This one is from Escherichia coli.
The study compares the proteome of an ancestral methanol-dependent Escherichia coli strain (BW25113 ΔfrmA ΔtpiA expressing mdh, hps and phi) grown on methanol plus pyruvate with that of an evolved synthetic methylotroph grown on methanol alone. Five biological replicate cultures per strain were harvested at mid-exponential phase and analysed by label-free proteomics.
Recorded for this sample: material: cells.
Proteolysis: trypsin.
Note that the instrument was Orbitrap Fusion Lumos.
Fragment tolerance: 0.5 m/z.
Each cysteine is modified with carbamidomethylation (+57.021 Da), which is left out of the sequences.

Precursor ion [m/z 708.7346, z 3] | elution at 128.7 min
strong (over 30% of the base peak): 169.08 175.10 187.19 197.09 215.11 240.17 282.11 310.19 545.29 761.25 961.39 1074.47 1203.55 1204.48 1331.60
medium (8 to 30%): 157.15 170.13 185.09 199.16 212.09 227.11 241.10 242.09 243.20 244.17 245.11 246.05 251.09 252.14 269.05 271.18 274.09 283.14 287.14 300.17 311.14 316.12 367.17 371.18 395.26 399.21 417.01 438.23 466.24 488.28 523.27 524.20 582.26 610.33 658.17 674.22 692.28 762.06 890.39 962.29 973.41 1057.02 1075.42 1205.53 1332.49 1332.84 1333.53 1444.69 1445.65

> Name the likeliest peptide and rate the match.
- LTIAPALLKELAESEGAIER [99%]

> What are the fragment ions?
b2 215.11, a2 187.19, y5 545.29, b3-H2O 310.19, y10 1074.47, y11 1203.55, y12 1331.60, y1 175.10, y9 961.39, y7 761.25, b2-H2O 197.09, y11 isotope 1204.48, y8 890.39, y6 674.22, y10 isotope 1075.42, y12 isotope 1332.49, y9 isotope 962.29, y13 1444.69, y2-NH3 287.14, b4 399.21, y13 isotope 1445.65, y7 isotope 762.06, a4 371.18, b11 2+ 582.26, a3 300.17, y4 488.28

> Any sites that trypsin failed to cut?
1 in total, after K9.